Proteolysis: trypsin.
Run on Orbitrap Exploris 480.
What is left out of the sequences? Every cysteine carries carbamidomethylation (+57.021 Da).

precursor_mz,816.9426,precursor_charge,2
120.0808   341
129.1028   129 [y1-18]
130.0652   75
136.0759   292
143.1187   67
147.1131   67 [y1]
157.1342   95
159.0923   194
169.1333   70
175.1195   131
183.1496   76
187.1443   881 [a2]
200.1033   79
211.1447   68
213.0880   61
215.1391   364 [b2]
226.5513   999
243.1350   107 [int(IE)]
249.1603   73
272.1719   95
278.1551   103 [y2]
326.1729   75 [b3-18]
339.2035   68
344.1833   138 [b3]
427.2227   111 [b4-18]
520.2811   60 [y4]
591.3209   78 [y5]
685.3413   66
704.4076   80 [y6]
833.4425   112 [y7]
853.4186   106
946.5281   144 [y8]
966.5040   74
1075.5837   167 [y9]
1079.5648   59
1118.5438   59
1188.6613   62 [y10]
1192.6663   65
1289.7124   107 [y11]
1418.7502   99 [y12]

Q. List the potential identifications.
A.
1. TIETLEIELAEIMK, 0.99

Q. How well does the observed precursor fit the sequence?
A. Compared with the calculated m/z (816.9419), the error amounts to +0.9 ppm.

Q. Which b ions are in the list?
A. b2 and b3.